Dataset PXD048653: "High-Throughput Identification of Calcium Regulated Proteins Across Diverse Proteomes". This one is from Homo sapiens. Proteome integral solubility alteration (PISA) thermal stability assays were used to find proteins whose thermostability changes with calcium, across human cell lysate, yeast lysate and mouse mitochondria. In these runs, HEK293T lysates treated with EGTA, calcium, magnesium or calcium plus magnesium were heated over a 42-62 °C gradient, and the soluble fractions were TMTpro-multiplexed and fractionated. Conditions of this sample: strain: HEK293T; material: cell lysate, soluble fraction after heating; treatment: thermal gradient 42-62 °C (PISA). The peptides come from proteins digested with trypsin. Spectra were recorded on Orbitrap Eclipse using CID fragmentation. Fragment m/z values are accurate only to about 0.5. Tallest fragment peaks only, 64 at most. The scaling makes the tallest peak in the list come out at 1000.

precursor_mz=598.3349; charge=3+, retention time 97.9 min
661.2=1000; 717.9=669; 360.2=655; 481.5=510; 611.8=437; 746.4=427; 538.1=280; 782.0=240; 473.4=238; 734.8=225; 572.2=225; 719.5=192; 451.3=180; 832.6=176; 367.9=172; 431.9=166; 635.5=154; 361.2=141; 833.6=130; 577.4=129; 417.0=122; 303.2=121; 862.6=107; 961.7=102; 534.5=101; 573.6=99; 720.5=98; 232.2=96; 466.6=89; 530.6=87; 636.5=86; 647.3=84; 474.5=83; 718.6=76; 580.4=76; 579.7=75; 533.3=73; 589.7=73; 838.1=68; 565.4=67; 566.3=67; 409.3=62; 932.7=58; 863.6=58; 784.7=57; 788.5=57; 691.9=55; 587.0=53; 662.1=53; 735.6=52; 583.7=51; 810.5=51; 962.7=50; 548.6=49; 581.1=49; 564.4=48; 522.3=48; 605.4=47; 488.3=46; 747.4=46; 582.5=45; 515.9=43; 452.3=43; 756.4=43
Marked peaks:
mz,ion
232.2,y2
303.2,y3
360.2,y4 or y7(2+)
417.0,y8(2+)
431.9,b5(2+)
466.6,y9(2+)
473.4,y5
474.5,y5+i
481.5,b6(2+)
530.6,y10(2+)
538.1,b7(2+)
611.8,b8(2+)
635.5,b3
661.2,b9(2+)
717.9,b10(2+)
719.5,y7
720.5,y7+i
746.4,b11(2+)
832.6,y8
862.6,b5
863.6,b5+i
961.7,b6
962.7,b6+i
Peptide matches:
* (+304.21)-DTNVQVLM(+15.99)VLGAGR, probability 99%
Formula: C70[13C]7H134N20[15N]2O24S | Monoisotopic mass: 1791.9838 Da | Share of listed intensity explained: 63% | Bonds covered: 10 of 13 | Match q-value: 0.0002 | Protein match: Protein arginine N-methyltransferase 5 (PRMT5, O14744) | Position in protein: 355-368 | Precursor neutral mass: 1791.983 Da